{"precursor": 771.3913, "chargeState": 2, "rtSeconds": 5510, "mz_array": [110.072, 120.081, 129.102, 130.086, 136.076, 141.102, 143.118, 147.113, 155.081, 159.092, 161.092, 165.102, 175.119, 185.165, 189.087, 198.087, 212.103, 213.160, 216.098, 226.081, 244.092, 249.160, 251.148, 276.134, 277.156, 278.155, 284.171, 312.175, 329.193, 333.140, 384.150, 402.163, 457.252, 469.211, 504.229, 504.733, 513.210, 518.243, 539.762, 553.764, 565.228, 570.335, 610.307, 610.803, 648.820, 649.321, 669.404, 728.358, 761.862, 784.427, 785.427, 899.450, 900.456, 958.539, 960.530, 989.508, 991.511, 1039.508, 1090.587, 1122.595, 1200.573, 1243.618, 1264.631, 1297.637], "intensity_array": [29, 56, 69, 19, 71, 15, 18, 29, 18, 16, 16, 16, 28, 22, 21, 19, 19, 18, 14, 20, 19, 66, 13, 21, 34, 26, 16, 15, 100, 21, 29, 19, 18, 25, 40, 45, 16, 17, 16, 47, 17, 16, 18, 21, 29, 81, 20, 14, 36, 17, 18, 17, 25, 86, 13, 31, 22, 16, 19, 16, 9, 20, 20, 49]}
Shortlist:
1) GLQGFLENEIEHR [uncertain]
Peak assignments:
110.072	imm. H
120.081	imm. F
143.118	a_2
175.119	y_1
312.175	y_2
728.358	b_7-NH3
1039.508	y_8
1243.618	y_10

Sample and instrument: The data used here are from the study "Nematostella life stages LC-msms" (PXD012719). The sample was obtained from Nematostella vectensis. Proteins were cut into peptides with trypsin. Acquired on Q Exactive with HCD.